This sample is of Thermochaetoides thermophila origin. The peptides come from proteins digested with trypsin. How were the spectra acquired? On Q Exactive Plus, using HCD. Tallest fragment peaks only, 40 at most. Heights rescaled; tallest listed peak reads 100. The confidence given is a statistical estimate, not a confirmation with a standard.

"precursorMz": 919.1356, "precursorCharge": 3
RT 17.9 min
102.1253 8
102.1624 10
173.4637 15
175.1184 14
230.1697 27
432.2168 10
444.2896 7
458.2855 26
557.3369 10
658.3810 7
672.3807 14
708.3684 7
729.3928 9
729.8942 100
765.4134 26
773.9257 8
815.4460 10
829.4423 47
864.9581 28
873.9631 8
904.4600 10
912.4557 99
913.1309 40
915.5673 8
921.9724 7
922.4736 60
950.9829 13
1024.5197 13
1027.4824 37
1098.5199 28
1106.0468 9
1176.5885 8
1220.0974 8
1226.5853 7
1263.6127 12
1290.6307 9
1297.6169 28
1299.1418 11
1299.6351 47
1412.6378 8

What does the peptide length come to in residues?
Residue count: 22.

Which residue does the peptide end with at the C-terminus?
Residue: arginine (R).

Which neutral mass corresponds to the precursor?
It comes to 2754.385 Da, via (m/z − 1.00728) × 3.

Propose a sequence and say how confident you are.
[TMT6plex]-SSGPK[TMT6plex]PTTEDAQAN[Deamidated]GFYIAGER [0.99]

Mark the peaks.
175.1184,y1
432.2168,y4
708.3684,y6
912.4557,y8
1027.4824,y9
1098.5199,y10
1226.5853,y11
1297.6169,y12
1412.6378,y13
1176.5885,y20^2+
1220.0974,y21^2+
915.5673,b5
458.2855,b5^2+
557.3369,b7^2+
672.3807,b9^2+
729.8942,b10^2+
765.4134,b11^2+
829.4423,b12^2+
864.9581,b13^2+
922.4736,b14^2+
950.9829,b15^2+
1024.5197,b16^2+
1106.0468,b17^2+
913.1309,prec-H2O^3+
230.1697,intact tag